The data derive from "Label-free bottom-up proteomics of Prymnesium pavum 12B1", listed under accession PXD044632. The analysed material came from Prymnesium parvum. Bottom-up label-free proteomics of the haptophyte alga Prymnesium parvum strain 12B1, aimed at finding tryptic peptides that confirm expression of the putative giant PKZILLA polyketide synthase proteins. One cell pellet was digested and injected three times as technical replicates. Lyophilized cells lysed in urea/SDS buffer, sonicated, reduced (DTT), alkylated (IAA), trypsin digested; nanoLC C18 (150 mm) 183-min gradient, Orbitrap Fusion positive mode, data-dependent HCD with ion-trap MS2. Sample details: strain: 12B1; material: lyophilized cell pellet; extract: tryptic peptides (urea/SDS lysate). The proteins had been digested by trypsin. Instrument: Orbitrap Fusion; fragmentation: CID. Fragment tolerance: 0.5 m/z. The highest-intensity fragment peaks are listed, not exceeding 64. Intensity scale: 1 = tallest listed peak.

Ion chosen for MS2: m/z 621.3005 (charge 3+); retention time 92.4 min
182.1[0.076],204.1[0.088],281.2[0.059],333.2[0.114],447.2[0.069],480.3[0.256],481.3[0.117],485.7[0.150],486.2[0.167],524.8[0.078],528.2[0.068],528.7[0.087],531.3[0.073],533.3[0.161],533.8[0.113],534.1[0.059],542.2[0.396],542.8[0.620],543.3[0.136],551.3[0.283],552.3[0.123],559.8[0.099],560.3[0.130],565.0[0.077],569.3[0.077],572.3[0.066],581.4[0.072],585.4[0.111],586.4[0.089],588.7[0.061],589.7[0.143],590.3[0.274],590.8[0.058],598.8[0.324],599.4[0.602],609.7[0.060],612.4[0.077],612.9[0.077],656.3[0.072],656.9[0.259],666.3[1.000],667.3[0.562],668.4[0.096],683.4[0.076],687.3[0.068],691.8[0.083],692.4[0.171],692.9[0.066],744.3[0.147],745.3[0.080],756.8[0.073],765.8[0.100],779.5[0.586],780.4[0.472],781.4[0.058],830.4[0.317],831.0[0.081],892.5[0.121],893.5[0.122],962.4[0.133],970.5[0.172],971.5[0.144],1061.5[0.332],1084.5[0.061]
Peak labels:
204.1  y2 +GK
333.2  y3 +E
480.3  y4 +F
551.3  y5 +A
666.3  y6 +D
779.5  y7 +L
892.5  y8 +I
559.8  y10++ +PE
687.3  b6
744.3  b7 +G
970.5  b9 +PE
486.2  b9++
542.2  b10++ +I
598.8  b11++ +L
656.3  b12++ +D
691.8  b13++ +A
765.8  b14++ +F
533.3  y5-H2O or b10-H2O++
552.3  y5 iso1
667.3  y6 iso1
745.3  b7 iso1
Proposed peptides: {"FHEATTGPEILDAFEGK": "99%"}
Mods: none
Theoretical neutral mass: 1860.8894 Da
Share of listed intensity explained: 45%
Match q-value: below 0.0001
Precursor neutral mass: 1860.880 Da